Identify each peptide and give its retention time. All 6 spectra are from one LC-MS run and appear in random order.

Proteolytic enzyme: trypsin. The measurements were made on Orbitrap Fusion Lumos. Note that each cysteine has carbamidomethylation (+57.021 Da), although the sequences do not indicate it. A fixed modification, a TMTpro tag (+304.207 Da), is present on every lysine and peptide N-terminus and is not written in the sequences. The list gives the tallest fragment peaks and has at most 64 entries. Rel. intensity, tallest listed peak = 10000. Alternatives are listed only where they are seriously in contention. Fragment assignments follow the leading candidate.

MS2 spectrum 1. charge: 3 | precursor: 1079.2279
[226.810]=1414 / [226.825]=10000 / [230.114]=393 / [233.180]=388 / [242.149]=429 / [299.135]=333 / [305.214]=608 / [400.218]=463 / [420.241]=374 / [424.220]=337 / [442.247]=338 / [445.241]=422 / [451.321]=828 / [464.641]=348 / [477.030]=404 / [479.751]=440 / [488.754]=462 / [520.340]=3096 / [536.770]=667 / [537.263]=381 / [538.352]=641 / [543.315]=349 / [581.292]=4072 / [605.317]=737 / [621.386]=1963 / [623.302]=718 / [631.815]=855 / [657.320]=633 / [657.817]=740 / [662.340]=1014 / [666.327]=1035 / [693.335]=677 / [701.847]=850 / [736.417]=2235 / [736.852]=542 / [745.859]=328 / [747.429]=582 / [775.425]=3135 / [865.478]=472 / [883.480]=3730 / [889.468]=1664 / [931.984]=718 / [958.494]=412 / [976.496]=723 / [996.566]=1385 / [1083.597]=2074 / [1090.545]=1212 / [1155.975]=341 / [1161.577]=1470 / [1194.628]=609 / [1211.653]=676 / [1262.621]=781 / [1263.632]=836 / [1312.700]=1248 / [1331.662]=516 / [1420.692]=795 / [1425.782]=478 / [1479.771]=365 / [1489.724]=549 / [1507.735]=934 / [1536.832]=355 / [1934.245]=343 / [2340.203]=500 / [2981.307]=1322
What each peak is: 305.21: intact tag; 400.22: internal ASLQ; 420.24: b1; 451.32: y1; 520.34: y2-H2O; 538.35: y2; 605.32: b3; 662.34: b4; 747.43: a5; 775.43: b5; 889.47: b6; 958.49: b7-H2O; 976.50: b7; 1090.55: b8; 1161.58: b9; 1262.62: b10; 1263.63: b10 isotope; 1331.66: b11-H2O; 1420.69: b12; 1489.72: b13-H2O; 1507.74: b13
Proposed peptides:
* DANGINSNATSASLQLTQTLFDMSK [confident, 99%]
Retention time: 82.2 min

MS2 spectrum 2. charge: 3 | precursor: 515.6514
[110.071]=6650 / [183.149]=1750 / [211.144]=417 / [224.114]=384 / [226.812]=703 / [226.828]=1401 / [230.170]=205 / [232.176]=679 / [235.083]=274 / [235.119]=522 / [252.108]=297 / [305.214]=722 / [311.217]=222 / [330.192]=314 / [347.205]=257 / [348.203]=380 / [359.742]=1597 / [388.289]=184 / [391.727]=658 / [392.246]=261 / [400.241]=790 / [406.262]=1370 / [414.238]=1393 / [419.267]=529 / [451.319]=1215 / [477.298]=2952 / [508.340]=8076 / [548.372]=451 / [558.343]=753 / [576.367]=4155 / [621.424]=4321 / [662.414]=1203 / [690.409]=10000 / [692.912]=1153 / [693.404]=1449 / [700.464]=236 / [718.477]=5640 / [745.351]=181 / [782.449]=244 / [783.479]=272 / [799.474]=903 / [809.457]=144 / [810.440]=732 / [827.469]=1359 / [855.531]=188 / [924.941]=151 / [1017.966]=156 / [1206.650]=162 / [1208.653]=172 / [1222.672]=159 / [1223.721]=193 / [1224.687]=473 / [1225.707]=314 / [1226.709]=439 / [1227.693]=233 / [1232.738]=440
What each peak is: 110.07: immonium H; 183.15: internal PL-CO; 211.14: internal PL; 224.11: internal NH-CO; 235.12: internal HP; 252.11: internal NH; 305.21: intact tag; 311.22: y3^2+; 348.20: internal HPL; 359.74: y4^2+; 406.26: b1; 414.24: b5^2+; 451.32: y1; 477.30: b2; 508.34: y2; 548.37: a3; 576.37: b3; 621.42: y3; 662.41: a4; 690.41: b4; 700.46: y4-H2O; 718.48: y4; 799.47: a5; 809.46: b5-H2O; 810.44: b5-NH3; 827.47: b5; 855.53: y5
Proposed peptides:
* TAVNHPLGK [confident, 99%]
Retention time: 43.1 min

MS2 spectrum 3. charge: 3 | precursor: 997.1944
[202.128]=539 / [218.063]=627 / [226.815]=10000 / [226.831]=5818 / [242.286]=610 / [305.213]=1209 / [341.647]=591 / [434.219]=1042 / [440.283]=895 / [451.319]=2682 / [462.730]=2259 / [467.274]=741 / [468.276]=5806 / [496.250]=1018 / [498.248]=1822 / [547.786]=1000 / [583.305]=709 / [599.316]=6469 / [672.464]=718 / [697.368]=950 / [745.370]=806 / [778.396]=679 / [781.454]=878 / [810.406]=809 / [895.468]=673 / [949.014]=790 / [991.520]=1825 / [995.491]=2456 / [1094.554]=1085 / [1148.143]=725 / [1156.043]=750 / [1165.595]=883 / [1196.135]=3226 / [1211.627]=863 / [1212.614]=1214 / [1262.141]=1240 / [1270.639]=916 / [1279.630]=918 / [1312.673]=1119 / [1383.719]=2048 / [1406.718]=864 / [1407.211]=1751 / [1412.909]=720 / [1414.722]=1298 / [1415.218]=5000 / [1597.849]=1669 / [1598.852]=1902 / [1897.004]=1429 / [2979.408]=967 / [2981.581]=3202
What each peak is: 305.21: intact tag; 440.28: a1; 451.32: y1; 468.28: b1; 496.25: internal PNGGAV; 599.32: b2; 810.41: b4; 991.52: prec-NH3^3+; 995.49: b7; 1094.55: b8; 1165.60: b9; 1196.14: y20^2+; 1211.63: y7; 1212.61: b20^2+; 1279.63: b10; 1312.67: y8; 1383.72: y9; 1597.85: y11; 1598.85: y11 isotope
Proposed peptides:
* YMPNGGAVANITLATSESWRDK [confident, 99%]
Retention time: 80.2 min

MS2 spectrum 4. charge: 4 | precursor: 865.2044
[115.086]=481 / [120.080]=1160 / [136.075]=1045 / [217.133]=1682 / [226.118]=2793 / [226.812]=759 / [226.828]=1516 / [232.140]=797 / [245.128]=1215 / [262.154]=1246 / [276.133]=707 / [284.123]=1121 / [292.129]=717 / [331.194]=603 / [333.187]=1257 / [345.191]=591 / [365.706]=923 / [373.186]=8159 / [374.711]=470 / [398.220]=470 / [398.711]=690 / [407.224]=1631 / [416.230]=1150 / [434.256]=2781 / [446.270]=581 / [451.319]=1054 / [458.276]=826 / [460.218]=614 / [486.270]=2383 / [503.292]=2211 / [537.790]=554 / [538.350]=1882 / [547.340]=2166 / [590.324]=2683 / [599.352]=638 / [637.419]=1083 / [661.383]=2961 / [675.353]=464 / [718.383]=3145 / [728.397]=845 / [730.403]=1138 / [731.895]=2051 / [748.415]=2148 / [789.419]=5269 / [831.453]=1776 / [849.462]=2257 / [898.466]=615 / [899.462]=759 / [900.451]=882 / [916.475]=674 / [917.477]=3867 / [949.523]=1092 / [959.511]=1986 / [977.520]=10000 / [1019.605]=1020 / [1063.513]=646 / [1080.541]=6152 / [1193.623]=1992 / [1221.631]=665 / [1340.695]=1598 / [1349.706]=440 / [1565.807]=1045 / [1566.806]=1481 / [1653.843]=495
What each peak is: 120.08: immonium F; 136.08: immonium Y; 217.13: internal PF-CO; 226.12: internal QP; 232.14: y2; 245.13: internal PF; 276.13: internal FQ; 292.13: internal YQ; 333.19: y3; 373.19: internal QPF; 434.26: b1; 446.27: y4; 460.22: internal SPQF; 486.27: y5-NH3; 503.29: y5; 547.34: b2; 590.32: y6; 599.35: internal PFQLL; 661.38: b3; 718.38: y7; 728.40: internal PFQLLE; 730.40: b4-H2O; 748.42: b4; 789.42: y8; 831.45: b5-H2O; 849.46: b5; 899.46: y9-H2O; 900.45: y9-NH3; 917.48: y9; 949.52: a6; 959.51: b6-H2O; 977.52: b6; 1063.51: y10-NH3; 1080.54: y10; 1193.62: y11; 1221.63: b8; 1340.70: y12; 1349.71: b9; 1565.81: y14; 1566.81: y14 isotope
Proposed peptides:
* ELNSTQPFQLLETSPQFIYQAQSGLTGR [confident, 99%]
Retention time: 90.1 min

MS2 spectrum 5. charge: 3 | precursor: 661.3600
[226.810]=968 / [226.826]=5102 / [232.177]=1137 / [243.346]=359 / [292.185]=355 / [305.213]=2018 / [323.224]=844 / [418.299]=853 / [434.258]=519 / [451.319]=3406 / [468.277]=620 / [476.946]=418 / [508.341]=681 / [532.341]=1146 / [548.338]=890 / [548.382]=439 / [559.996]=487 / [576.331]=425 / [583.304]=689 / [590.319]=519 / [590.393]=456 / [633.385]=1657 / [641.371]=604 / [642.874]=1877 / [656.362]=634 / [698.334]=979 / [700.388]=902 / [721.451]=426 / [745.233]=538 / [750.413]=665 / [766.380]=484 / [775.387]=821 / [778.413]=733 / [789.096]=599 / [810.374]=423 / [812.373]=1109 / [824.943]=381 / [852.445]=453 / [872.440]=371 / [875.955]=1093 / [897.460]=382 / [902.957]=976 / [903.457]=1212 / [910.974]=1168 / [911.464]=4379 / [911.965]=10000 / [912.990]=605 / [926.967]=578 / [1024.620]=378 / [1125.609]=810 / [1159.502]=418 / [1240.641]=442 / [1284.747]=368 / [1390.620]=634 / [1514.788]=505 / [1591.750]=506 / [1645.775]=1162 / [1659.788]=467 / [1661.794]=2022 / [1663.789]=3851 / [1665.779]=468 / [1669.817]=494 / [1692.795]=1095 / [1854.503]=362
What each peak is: 305.21: intact tag; 451.32: y1; 468.28: b1; 583.30: b2; 590.39: y2-NH3; 642.87: y8^2+; 698.33: b3; 700.39: y9^2+; 766.38: b10^2+; 812.37: b4; 1159.50: b7-H2O; 1284.75: y8; 1514.79: y10
Proposed peptides:
* YDDNFMSVVRK [confident, 99%]
Retention time: 68.5 min

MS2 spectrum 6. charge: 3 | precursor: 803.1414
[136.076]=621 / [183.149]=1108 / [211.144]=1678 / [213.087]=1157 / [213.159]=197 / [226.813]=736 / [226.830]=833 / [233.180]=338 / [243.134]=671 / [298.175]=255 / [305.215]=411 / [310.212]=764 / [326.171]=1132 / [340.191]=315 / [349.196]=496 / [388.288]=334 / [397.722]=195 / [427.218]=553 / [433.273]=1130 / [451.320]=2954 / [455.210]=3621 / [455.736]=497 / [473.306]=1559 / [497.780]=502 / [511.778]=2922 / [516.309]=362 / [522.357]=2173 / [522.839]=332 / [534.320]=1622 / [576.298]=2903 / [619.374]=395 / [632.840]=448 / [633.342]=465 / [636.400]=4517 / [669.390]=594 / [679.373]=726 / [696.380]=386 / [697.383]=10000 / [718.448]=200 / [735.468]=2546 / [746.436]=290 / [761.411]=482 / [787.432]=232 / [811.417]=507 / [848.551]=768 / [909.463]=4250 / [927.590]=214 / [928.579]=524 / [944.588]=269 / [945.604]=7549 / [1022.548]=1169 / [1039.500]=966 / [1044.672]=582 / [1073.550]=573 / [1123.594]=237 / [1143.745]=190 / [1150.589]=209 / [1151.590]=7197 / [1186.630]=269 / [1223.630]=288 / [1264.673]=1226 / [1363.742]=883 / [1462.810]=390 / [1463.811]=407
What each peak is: 136.08: immonium Y; 183.15: internal PL-CO; 211.14: internal PL; 213.09: internal PD; 213.16: internal IV; 243.13: internal LE; 305.22: intact tag; 310.21: internal VPL; 326.17: internal PDL; 433.27: b1; 451.32: y1; 455.21: internal PDLE; 473.31: y6^2+; 516.31: b2-H2O; 522.36: y2; 522.84: y7^2+; 534.32: b2; 619.37: y3-NH3; 636.40: y3; 669.39: a3; 679.37: b3-H2O; 697.38: b3; 718.45: y4-NH3; 735.47: y4; 848.55: y5; 909.46: b5; 928.58: y6-NH3; 945.60: y6; 1022.55: b6; 1044.67: y7; 1123.59: a7; 1143.75: y8; 1151.59: b7; 1264.67: b8; 1363.74: b9; 1462.81: b10; 1463.81: b10 isotope
Proposed peptides:
* QTYPDLEIVVPLVNAK [confident, 99%]
Probably mixed in: NLNDYDLALYVANWPAPR, 3+, precursor 803.76. Ions: 761.41: b4; 811.42: y7; 1039.50: b6; 1073.55: y9; 1186.63: y10
Retention time: 88.6 min